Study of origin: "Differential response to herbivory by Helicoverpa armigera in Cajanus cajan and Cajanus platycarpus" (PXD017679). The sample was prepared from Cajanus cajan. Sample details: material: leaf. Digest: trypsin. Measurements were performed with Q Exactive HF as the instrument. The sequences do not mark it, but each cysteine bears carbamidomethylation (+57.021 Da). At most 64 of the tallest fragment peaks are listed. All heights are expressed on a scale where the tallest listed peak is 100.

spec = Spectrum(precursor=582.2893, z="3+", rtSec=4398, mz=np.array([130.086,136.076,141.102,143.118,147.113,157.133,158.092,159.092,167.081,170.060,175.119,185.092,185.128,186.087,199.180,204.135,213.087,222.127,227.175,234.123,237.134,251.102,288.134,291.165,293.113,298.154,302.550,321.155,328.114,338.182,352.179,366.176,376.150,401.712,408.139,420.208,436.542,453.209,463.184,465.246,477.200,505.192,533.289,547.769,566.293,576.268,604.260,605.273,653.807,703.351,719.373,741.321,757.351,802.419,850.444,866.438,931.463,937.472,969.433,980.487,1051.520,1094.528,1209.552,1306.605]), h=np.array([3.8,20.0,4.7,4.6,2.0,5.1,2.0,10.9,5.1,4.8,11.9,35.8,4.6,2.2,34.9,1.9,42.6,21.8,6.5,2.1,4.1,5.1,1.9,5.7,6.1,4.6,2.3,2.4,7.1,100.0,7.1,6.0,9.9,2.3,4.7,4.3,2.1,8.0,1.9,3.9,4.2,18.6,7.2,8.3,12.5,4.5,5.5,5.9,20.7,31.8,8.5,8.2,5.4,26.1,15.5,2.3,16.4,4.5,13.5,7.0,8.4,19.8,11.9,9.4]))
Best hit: LLPDPDYEVHIDYR
Assignment confidence: 0.99
PTMs: none
Elemental formula: C80H117N19O25
Calculated mass: 1743.8468 Da
Precursor mass error: -0.4 ppm
Bond coverage: 11 of 13
Source protein: Sucrose-phosphate synthase (KK1_005963, A0A151U227)
Identified fragments: 136.076 -> imm(Y), 158.092 -> y1-NH3, 175.119 -> y1, 185.092 -> int(PD-CO), 199.180 -> a2, 213.087 -> int(PD), 227.175 -> b2, 237.134 -> int(VH), 293.113 -> int(YE), 321.155 -> y2-NH3, 328.114 -> int(DPD), 338.182 -> y2, 352.179 -> y5++, 366.176 -> int(EVH), 376.150 -> int(PDY), 401.712 -> y6++, 408.139 -> int(DYE), 453.209 -> y3, 465.246 -> int(VHID), 505.192 -> int(PDYE), 547.769 -> y8++, 566.293 -> y4, 604.260 -> int(PDYEV), 605.273 -> y9++, 653.807 -> y10++, 703.351 -> y5, 741.321 -> int(PDYEVH), 802.419 -> y6, 931.463 -> y7, 1094.528 -> y8, 1209.552 -> y9, 1306.605 -> y10
Likely also present: IANFWIESGK, charge 2, m/z 582.81; its peaks: 147.113 -> y1, 185.128 -> b2, 204.135 -> y2, 291.165 -> y3, 420.208 -> y4, 533.289 -> y5, 719.373 -> y6, 866.438 -> y7, 980.487 -> y8, 1051.520 -> y9